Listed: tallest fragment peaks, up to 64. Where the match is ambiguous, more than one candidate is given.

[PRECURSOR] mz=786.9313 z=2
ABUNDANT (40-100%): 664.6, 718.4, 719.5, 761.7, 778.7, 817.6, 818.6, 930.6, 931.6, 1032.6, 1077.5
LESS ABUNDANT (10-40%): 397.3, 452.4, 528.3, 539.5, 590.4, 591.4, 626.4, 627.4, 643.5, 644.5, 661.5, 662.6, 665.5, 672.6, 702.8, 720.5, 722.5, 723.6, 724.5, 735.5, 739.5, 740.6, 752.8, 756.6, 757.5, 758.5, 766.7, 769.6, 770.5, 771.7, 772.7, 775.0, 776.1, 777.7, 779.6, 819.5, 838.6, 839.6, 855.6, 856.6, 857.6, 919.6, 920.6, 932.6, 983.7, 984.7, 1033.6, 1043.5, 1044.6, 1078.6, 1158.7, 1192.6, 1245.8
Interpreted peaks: 590.4 (y_5), 661.5 (y_6 +A), 718.4 (y_7 +G), 817.6 (y_8 +V), 930.6 (y_9 +I), 643.5 (b_6), 756.6 (b_7 +I), 855.6 (b_8 +V), 983.7 (b_10 +GA), 626.4 (b_6-NH3), 739.5 (b_7-NH3), 838.6 (b_8-NH3), 740.6 (b_7-NH3 13C)
Proposed peptide: TNISNIIVGANSLEK
Match confidence: good, 90%
Modified residues: none | Calculated monoisotopic mass: 1571.8519 Da | Precursor mass error: -2.4 ppm | Share of listed intensity explained: 24% | Cleavages seen: 5 of 14 | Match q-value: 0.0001 | Observed mass: 1571.848 Da | Order not shown by the fragments: T1-I6, N11-K15

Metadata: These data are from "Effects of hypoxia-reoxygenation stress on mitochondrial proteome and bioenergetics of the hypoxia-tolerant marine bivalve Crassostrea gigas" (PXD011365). Sample from Magallana gigas. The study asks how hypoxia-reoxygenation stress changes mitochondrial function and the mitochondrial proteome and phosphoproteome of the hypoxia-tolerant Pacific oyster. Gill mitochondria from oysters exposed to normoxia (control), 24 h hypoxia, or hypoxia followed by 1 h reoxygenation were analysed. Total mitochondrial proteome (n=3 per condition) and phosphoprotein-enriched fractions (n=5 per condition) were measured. The sample: material: gill mitochondria; extract: phosphoprotein-enriched mitochondrial proteins. The digesting enzyme was trypsin. Expect fragment mass errors of up to 0.5 m/z.